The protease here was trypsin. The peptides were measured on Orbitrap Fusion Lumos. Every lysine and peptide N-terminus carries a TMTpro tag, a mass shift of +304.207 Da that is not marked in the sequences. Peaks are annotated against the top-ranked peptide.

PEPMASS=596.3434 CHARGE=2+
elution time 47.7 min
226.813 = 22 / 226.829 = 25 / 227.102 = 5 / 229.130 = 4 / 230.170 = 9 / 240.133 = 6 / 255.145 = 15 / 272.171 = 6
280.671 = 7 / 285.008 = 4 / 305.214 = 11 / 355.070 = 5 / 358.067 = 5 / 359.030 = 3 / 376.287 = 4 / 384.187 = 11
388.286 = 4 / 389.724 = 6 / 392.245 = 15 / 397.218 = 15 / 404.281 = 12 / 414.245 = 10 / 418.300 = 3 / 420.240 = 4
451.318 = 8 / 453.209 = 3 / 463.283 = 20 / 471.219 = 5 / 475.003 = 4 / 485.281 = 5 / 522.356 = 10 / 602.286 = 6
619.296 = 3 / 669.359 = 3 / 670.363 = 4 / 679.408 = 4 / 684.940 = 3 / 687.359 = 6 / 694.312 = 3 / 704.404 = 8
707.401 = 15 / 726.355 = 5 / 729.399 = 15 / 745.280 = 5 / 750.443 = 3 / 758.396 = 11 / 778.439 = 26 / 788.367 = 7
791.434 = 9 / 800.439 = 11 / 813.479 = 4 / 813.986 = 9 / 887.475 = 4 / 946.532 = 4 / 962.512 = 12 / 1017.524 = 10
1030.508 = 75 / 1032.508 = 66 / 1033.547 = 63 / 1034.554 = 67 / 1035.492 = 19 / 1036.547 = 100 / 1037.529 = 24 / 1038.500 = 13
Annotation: 778.439 b5, 463.283 b2, 397.218 y4-NH3, 707.401 b4, 392.245 b1, 729.399 y7, 305.214 tag ion, 800.439 y8, 414.245 y4, 485.281 y5, 946.532 b7, 679.408 a4, 229.130 y2-NH3, 750.443 a5
Assignment: SAPFAPAAR 99%
Precursor mass error: -0.8 ppm | Observed mass: 1190.672 Da